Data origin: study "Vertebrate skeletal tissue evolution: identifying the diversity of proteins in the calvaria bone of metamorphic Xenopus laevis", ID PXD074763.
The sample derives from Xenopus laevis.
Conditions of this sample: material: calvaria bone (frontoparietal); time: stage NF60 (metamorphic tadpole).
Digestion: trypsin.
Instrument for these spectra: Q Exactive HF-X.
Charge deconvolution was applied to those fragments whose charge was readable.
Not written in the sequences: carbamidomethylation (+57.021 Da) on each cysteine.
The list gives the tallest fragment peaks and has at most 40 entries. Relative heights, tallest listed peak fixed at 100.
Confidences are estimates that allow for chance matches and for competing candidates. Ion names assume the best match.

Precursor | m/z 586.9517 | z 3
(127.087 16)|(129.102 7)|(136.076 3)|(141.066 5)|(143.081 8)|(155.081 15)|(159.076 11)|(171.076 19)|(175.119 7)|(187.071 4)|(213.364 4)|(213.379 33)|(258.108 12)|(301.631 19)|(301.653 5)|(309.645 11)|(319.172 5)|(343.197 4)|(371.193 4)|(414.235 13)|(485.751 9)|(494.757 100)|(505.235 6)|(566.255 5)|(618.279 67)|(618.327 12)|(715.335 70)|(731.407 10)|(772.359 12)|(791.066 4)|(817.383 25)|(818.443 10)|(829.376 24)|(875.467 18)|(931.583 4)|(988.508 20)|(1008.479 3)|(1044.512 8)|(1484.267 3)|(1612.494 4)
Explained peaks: 175.119 y1, 319.172 y3, 505.235 y5, 618.279 y6, 309.645 y6^2+, 715.335 y7, 772.359 y8, 829.376 y9, 155.081 b2, 566.255 b7, 817.383 b10, 1044.512 b13, 127.087 a2, 143.081 int P[+15.9949]G-CO, 159.076 int GE-CO, 171.076 int P[+15.9949]G, 187.071 int GE
Rank 1: GPP[+15.9949]GPSGPPGLGGPP[+15.9949]GESGR
Reliability: possible, 60%
Also possible: other (possible, 40%)
Observed mass: 1757.833 Da